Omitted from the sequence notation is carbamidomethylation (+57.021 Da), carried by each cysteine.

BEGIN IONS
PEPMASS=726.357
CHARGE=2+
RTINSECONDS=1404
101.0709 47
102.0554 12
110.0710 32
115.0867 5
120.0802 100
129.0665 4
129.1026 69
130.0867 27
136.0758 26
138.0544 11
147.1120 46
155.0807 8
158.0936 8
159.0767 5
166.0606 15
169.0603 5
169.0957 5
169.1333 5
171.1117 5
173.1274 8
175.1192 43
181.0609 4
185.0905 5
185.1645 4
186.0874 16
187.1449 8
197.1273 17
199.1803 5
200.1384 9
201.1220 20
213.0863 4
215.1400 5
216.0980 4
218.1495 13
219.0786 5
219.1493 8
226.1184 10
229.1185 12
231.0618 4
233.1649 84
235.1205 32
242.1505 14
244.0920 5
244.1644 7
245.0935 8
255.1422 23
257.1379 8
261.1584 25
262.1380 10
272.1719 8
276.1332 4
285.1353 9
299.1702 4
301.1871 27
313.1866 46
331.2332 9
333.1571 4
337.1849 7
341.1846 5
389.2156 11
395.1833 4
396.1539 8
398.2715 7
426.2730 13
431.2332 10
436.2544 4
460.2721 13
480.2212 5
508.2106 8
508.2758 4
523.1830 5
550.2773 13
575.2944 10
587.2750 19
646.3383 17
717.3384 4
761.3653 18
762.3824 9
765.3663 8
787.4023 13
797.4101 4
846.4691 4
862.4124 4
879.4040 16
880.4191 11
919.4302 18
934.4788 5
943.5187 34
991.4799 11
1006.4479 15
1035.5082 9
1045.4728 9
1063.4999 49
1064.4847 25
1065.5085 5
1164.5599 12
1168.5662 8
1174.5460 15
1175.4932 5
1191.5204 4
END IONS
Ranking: {"FLQGSGTDADELAK": 0.99}
Modifications: none | Molecular formula: C62H98N16O24 | Cleavages seen: 11 of 13 | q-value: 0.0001
Ions assigned: 101.0709: immonium Q, 102.0554: immonium E, 120.0802: immonium F, 129.1026: y1-18, 130.0867: y1-17, 147.1120: y1, 200.1384: y2-18, 201.1220: y2-17, 218.1495: y2, 233.1649: a2, 261.1584: b2, 299.1702: int(LQG), 331.2332: y3, 389.2156: b3, 460.2721: y4, 575.2944: y5, 587.2750: y12-18^2, 646.3383: y6, 717.3384: parent-18^2, 761.3653: y7, 862.4124: y8, 919.4302: y9, 1045.4728: y11-18, 1063.4999: y11

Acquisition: Source species: Arabidopsis thaliana. Recorded for this sample: strain: Col-0; material: seedling nuclei; time: 15-day-old seedlings; medium: MS medium with 1% sucrose; extract: nuclear protein extract. Digested with trypsin. Mass spectrometer: Q Exactive Plus.